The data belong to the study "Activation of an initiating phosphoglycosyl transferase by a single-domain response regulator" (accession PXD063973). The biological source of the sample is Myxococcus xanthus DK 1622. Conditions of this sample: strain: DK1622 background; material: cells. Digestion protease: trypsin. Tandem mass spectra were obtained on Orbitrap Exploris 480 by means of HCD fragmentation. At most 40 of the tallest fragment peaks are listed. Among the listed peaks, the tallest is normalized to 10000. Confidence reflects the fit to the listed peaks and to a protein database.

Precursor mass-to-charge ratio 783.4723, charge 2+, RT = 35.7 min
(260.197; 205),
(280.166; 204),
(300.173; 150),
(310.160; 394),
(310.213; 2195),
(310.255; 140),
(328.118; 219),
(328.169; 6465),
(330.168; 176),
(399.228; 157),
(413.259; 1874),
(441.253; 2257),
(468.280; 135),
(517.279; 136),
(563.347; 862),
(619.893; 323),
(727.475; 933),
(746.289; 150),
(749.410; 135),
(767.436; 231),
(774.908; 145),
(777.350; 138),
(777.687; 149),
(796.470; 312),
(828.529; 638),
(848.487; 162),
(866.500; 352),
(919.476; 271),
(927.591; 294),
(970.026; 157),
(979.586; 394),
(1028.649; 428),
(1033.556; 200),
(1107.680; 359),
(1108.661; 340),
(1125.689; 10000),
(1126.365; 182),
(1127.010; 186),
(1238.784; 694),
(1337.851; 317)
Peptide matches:
1. MPVIPTVTPTGLVLK, 0.99
Modifications: none
Chemical formula: C73H128N16O19S
Theoretical neutral mass: 1564.9262 Da
Error: +2.4 ppm
Bonds covered: 8 of 14
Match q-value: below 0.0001
Species: Myxococcus xanthus
Ion assignments: 260.197 -> y2, 300.173 -> a3, 310.160 -> b3-H2O, 310.213 -> PVI internal, 328.169 -> b3, 399.228 -> PTVT internal, 413.259 -> a4, 441.253 -> b4, 563.347 -> y11(2+), 619.893 -> y12(2+), 727.475 -> y7, 828.529 -> y8, 927.591 -> y9, 1028.649 -> y10, 1107.680 -> y11-H2O, 1108.661 -> y11-NH3, 1125.689 -> y11, 1238.784 -> y12, 1337.851 -> y13